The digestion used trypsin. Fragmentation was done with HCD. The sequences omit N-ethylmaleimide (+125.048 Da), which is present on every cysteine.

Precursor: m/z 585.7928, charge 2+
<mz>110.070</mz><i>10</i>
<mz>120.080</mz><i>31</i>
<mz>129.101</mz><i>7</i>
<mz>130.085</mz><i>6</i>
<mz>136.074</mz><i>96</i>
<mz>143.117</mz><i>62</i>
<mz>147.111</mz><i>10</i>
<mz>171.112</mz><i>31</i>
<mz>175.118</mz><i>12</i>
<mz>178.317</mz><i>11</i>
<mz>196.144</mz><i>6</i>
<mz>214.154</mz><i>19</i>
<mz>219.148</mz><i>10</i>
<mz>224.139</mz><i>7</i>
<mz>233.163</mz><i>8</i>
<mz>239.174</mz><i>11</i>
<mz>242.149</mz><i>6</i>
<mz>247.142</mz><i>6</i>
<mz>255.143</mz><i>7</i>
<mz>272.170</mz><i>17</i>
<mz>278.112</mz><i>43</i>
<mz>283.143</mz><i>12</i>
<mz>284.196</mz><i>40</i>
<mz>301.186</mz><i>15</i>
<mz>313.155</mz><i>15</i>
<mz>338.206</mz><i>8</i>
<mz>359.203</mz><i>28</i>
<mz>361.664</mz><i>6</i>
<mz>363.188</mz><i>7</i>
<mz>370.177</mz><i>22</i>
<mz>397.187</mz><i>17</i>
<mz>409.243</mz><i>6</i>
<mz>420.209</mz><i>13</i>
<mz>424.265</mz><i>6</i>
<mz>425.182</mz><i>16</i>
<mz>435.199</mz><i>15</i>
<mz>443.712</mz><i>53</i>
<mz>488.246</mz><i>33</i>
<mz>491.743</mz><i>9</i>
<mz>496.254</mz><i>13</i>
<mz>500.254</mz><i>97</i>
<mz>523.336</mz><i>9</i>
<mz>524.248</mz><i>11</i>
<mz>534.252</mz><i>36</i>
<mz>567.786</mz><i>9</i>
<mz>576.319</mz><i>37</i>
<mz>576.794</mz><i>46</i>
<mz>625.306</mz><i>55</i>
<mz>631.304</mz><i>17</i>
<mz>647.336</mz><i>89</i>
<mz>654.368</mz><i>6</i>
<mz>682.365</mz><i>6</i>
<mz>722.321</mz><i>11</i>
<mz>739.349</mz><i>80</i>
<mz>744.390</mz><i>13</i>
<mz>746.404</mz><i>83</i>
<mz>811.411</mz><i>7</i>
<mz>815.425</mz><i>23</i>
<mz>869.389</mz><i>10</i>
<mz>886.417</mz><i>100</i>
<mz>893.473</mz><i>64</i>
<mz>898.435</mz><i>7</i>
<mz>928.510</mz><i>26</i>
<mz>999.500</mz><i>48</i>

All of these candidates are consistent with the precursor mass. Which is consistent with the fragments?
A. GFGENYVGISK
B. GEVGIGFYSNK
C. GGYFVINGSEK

The answer is GGYFVINGSEK, option C. Matched b and y fragment ions: 1 for A, 1 for B and 10 for C.

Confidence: 0.99
Fragment annotation: imm(F) = 120.080 | y1-H2O = 129.101 | y1-NH3 = 130.085 | imm(Y) = 136.074 | y1 = 147.111 | b3 = 278.112 | y3 = 363.188 | a4 = 397.187 | y4 = 420.209 | b4 = 425.182 | a5 = 496.254 | b5 = 524.248 | y5 = 534.252 | y6 = 647.336 | y7 = 746.404 | y8 = 893.473